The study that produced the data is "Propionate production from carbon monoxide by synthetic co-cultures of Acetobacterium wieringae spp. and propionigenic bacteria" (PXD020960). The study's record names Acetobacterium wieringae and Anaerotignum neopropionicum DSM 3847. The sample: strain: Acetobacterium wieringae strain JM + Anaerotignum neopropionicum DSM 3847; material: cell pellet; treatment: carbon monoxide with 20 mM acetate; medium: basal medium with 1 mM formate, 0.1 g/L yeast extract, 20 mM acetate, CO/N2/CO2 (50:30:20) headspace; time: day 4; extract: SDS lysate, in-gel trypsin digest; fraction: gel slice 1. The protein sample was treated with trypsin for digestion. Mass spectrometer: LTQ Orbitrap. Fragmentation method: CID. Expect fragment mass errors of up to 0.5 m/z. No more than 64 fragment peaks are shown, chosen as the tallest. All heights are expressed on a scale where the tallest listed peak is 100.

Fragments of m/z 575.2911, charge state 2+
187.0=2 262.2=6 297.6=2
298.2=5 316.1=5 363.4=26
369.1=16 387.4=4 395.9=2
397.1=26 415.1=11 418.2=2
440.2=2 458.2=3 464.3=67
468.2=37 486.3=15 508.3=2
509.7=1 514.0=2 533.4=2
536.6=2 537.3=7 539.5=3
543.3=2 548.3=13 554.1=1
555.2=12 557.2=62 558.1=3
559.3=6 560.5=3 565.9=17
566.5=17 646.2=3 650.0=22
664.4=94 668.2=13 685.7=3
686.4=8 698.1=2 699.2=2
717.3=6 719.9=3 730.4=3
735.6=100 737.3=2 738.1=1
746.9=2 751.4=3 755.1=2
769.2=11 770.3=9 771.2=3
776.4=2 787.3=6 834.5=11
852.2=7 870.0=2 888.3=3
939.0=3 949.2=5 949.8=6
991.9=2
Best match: EADVASLTTSR
Match probability: 99%
Modified residues: none; Calculated monoisotopic mass: 1148.5673 Da; Precursor error: +0.3 ppm; Share of listed intensity explained: 64%; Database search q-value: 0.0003; Order not fixed by the main ion series: E1-D3, S6-L7, S10-R11
Ions assigned:
  262.2 y2
  298.2 b3-H2O
  316.1 b3
  363.4 y3
  397.1 b4-H2O
  415.1 b4
  458.2 a5
  464.3 y4
  468.2 b5-H2O
  486.3 b5
  555.2 b6-H2O
  559.3 y5-H2O
  560.5 y5-H2O isotope
  566.5 p-H2O^2
  664.4 y6
  686.4 b7
  717.3 y7-H2O
  735.6 y7
  787.3 b8
  834.5 y8